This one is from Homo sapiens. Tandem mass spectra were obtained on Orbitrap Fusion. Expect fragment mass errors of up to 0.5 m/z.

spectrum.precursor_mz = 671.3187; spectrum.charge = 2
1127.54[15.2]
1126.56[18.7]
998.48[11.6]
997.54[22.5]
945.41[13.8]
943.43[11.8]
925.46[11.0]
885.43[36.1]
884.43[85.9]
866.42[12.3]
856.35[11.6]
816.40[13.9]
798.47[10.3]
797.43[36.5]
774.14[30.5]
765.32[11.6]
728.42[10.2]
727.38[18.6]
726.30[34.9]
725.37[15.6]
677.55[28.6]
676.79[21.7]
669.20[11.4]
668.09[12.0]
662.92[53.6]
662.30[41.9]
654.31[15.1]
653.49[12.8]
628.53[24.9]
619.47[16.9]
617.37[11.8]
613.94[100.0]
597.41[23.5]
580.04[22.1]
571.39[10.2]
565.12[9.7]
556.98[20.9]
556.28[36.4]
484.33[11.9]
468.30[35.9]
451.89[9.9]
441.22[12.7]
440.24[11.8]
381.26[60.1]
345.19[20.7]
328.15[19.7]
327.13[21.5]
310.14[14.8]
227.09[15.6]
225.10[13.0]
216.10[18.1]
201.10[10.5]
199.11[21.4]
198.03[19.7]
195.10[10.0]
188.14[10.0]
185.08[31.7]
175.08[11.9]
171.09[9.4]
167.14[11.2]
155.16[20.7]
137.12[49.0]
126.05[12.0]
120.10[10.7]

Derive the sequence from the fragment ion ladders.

A neutral mass of 1340.623 Da follows from the precursor at m/z 671.3187 with charge 2+.

y series | from C-terminus | start H2O + H+ (19.018):
y? 155.16: +136.14 = a stretch of undetermined residues
y? 381.26: +226.10 = a gap that could be E + P, or L/I + L/I
y? 468.30: +87.04 = S
y? 597.41: +129.11 = E
y? 726.30: +128.89 = E
y? 797.43: +71.13 = A
y? 884.43: +87.00 = S
y? 997.54: +113.11 = L/I
y? 1126.56: +129.02 = E
From the last y ion to the intact peptide (MH+): 215.07 = a gap that could be K/Q + S, or N + T

b ions in order from the N-terminus, measured from a proton (1.007):
b2 216.10: +215.09 = a gap that could be K/Q + S, or N + T
b3 345.19: +129.09 = E

These singly charged ions give only part of the sequence: <215.09>ELSAEES<226.10><136.14>. Leu and Ile weigh the same, so both are written L.

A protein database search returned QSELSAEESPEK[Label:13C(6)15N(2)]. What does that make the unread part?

215.09 Da is QS, whose residues add up to 215.091.
226.10 Da is PE, whose residues add up to 226.095.
136.14 Da is K[Label:13C(6)15N(2)], whose residues add up to 136.109.
The peptide's calculated mass is 1340.619 Da.

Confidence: 0.99
Interpreted peaks: 137.12 = y1-H2O | 155.16 = y1 | 188.14 = a2 | 199.11 = b2-NH3 | 216.10 = b2 | 327.13 = b3-H2O | 345.19 = b3 | 381.26 = y3 | 440.24 = b4-H2O | 441.22 = b4-NH3 | 468.30 = y4 | 597.41 = y5 | 662.30 = precursor-H2O²⁺ | 726.30 = y6 | 797.43 = y7 | 798.47 = y7 13C | 856.35 = b8-H2O | 866.42 = y8-H2O | 884.43 = y8 | 885.43 = y8 13C | 943.43 = b9-H2O | 997.54 = y9 | 998.48 = y9 13C | 1126.56 = y10 | 1127.54 = y10 13C